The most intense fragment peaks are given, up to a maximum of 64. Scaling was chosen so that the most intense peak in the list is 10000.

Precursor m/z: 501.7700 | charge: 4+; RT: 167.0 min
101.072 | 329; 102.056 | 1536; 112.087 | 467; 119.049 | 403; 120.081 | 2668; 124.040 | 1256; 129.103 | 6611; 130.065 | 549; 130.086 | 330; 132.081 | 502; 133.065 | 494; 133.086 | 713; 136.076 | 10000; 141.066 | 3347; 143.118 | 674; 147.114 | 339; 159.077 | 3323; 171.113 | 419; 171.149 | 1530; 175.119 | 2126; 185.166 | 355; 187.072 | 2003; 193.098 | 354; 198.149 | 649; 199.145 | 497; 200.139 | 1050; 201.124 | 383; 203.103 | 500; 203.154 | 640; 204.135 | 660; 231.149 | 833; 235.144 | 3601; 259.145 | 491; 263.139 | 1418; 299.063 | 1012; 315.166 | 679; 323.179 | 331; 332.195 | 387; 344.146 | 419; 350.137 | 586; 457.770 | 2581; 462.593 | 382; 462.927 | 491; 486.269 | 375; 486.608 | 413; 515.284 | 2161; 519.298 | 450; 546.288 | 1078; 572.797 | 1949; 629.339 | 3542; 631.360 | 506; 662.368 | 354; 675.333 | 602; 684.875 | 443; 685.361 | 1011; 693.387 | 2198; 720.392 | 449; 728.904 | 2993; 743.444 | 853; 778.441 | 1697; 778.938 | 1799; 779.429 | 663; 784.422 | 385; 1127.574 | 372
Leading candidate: GEYVVAKLDDLVNWARR [99%]
Modified residues: none
Precursor error: -4.0 ppm
Intensity explained: 63%
Backbone bonds with an ion: 10 of 16
From protein: NADH dehydrogenase [ubiquinone] iron-sulfur protein 7, mitochondrial (NDUFS7, O75251)
Position in protein: 60-76
Peak annotations: imm. E = 102.056, imm. R-NH3 = 112.087, imm. Y = 136.076, internal-VA-CO = 143.118, a2 = 159.077, internal-VA = 171.113, internal-VV-CO = 171.149, y1 = 175.119, b2 = 187.072, internal-VV = 199.145, internal-AK = 200.139, internal-YV-CO = 235.144, internal-YV = 263.139, internal-LDD = 344.146, b3 = 350.137, y7^2 = 457.770, y11^3 = 462.593, y11^3 iso1 = 462.927, y12^3 = 486.269, y12^3 iso1 = 486.608, y8^2 = 515.284, y13^3 = 519.298, y9^2 = 572.797, y10^2 = 629.339, y11-NH3^2 = 684.875, y11^2 = 693.387, y12-NH3^2 = 720.392, y12^2 = 728.904, y13^2 = 778.441, y13^2 iso1 = 778.938, y6-NH3 = 784.422

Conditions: The sample was taken from Homo sapiens. The protein sample was treated with trypsin for digestion. Acquired with HCD fragmentation.